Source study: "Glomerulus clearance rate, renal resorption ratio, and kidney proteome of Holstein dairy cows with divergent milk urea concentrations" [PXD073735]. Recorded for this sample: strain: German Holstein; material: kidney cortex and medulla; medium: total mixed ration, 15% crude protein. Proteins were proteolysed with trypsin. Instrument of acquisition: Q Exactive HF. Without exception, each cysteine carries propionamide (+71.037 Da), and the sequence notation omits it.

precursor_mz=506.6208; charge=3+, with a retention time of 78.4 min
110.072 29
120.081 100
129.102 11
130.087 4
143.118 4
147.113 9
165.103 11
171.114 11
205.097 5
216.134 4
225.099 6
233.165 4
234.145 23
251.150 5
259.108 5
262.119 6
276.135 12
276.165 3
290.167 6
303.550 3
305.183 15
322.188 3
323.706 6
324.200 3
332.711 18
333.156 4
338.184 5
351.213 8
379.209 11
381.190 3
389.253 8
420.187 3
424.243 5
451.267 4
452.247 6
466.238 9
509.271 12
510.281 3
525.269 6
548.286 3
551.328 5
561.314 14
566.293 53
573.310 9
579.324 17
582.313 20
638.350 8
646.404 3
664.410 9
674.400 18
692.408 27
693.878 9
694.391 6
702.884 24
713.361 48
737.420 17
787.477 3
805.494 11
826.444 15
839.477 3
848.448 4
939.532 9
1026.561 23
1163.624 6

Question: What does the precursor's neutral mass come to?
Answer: It is 1516.841 Da, since (m/z − 1.00728) × 3 gives that value.

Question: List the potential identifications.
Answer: IGAIHSLIFGGFASK
Assignment confidence: very strong, 99%

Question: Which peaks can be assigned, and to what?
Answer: 147.11 y1 +K, 234.15 y2 +S, 305.18 y3 +A, 452.25 y4 +F, 509.27 y5 +G, 566.29 y6 +G, 713.36 y7 +F, 826.44 y8 +I, 939.53 y9 +L, 1026.56 y10 +S, 1163.62 y11 +H, 582.31 y11++, 702.88 y14++ +GAI, 171.11 b2 +IG, 579.32 b6, 290.17 b6++, 692.41 b7 +L, 805.49 b8 +I, 129.10 y1-H2O, 130.09 y1-NH3, 216.13 y2-H2O, 548.29 y6-H2O, 573.31 y11-H2O++, 693.88 y14-H2O++, 561.31 b6-H2O, 674.40 b7-H2O, 787.48 b8-H2O, 143.12 a2, 551.33 a6, 664.41 a7, 205.10 int FG, 225.10 int HS, 251.15 int IH, 262.12 int FGG, 276.14 int GFA, 322.19 int AIH, 333.16 int GGFA, 338.18 int IHS, 379.21 int GAIH, 451.27 int IHSL, 110.07 H immonium, 120.08 F immonium